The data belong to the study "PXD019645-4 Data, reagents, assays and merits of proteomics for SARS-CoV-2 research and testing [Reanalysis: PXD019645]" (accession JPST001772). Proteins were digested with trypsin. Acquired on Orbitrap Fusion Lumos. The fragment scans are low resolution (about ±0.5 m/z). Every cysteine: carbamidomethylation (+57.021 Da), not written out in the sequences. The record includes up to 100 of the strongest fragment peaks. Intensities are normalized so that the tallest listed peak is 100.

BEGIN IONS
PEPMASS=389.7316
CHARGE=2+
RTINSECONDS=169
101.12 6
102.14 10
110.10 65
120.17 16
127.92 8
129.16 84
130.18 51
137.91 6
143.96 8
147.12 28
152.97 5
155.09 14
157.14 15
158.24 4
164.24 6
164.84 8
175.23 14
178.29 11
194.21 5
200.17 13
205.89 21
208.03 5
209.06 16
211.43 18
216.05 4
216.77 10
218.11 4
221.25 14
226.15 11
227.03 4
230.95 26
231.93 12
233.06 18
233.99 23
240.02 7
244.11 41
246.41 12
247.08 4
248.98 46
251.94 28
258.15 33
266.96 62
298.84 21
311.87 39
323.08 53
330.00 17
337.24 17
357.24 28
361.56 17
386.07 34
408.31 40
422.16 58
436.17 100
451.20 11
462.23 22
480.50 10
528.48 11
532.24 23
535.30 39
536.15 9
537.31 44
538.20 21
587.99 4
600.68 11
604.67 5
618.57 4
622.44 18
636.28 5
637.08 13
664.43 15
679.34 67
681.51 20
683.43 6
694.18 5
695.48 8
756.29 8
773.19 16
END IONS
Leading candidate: VGGHALPK - 95%
Elemental formula: C35H59N11O9
Theoretical neutral mass: 777.4497 Da
Bonds covered: 5 of 7
What each peak is:
- 110.10: imm(H)
- 129.16: a2+ or y1-H2O+
- 147.12: y1+
- 157.14: b2+
- 226.15: y2-H2O+
- 244.11: y2+
- 311.87: y6++
- 357.24: y3+
- 422.16: b5+
- 535.30: b6+
- 536.15: b6+ iso1
- 622.44: y6+
- 679.34: y7+